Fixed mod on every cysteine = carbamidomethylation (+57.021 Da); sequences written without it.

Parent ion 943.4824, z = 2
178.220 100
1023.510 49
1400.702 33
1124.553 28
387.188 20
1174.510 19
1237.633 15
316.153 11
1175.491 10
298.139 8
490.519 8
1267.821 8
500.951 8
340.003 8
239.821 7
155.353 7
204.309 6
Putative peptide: DTVAVYLTPESK(+114.04)SSFK
Probability correct: 85%
Also possible: something else, 15%
Theoretical neutral mass: 1884.9469 Da
Precursor error: +1.8 ppm
Cleavages seen: 6 of 15
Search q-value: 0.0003
Source protein: Exocyst complex component 2 (EXOC2, Q96KP1)
Protein positions: 863-878
Species: Homo sapiens
Interpreted peaks:
1023.510,y8
1124.553,y9 +T
1237.633,y10 +L
1400.702,y11 +Y
316.153,b3 +DTV
387.188,b4 +A
298.139,b3-H2O

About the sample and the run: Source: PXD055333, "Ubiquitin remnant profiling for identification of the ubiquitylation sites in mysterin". Species sampled: Homo sapiens. Conditions of this sample: strain: HEK293T; material: cells; genotype: mysterin RING finger mutant (H4014N) overexpression; extract: K-ε-GG ubiquitin remnant peptide enrichment. Digest: trypsin. How were the spectra acquired? On Orbitrap Fusion Lumos, using HCD.